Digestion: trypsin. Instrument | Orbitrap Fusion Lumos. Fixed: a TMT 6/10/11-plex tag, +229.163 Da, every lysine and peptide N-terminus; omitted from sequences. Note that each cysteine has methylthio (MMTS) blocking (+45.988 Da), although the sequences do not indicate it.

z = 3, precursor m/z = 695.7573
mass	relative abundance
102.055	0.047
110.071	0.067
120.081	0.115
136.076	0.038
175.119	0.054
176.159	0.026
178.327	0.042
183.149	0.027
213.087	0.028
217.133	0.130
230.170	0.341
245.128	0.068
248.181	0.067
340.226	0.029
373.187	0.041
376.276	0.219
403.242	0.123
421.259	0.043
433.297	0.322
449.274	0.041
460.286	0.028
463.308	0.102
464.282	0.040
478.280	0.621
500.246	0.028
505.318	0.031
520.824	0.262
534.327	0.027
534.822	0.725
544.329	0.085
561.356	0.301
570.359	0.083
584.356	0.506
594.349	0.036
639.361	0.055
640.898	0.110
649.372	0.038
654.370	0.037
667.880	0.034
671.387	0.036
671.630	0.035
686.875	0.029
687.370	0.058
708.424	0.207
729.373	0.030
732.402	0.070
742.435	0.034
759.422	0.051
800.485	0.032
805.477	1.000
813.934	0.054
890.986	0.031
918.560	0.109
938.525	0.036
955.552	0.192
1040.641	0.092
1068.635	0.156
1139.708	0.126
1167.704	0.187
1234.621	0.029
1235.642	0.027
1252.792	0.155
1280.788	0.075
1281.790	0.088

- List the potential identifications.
    RVGEAVNLVIPFQGK, probability 99%

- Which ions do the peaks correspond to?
  - 805.477: y5
- 534.822: b8++
- 478.280: b7++
- 584.356: b9++
- 230.170: intact tag
- 433.297: y2
- 561.356: y3
- 376.276: y1
- 708.424: y4
- 955.552: b7
- 1167.704: b9
- 1068.635: b8
- 1252.792: a10
- 217.133: internal PF-CO
- 1139.708: a9
- 403.242: y5++
- 120.081: imm F
- 640.898: b10++
- 918.560: y6
- 1040.641: a8
- 1281.790: b10 isotope
- 544.329: y3-NH3
- 1280.788: b10
- 245.128: internal PF
- 102.055: imm E
- 421.259: b6++
- 373.187: internal PFQ
- 938.525: b7-NH3
- 742.435: b5